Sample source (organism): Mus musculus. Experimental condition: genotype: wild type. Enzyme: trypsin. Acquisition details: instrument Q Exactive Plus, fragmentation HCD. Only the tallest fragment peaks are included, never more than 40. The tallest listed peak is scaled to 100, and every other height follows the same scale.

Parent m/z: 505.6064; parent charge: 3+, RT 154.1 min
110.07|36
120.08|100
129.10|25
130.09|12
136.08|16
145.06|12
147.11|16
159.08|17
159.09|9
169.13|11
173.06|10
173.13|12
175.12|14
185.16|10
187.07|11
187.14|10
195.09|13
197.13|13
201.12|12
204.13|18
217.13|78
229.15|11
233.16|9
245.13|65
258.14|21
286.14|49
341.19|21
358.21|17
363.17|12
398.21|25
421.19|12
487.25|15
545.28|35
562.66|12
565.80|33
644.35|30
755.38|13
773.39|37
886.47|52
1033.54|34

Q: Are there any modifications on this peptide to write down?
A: Yes; deamidation on Q8.

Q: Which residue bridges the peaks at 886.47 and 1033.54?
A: The two peaks differ by 147.07; this matches phenylalanine (F), residue mass 147.07.

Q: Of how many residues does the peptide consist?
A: 14 residues.

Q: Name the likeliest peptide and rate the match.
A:
* DGIVPFLQ[+0.9840]VFGHGK	0.99

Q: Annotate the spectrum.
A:
y1	147.11
y2	204.13
y3	341.19
y4	398.21
y5	545.28
y6	644.35
y7	773.39
y8	886.47
y9	1033.54
y10^2	565.80
b2	173.06
b3	286.14
y1-18	129.10
y1-17	130.09
a2	145.06
a3	258.14
internal VP-28	169.13
internal GH	195.09
internal VP	197.13
internal PF-28	217.13
internal PF	245.13
internal PFL	358.21
internal PFLQ[+0.9840]	487.25
imm. H	110.07
imm. F	120.08

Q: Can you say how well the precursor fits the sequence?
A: The computed m/z is 505.6049; the error is therefore +2.9 ppm.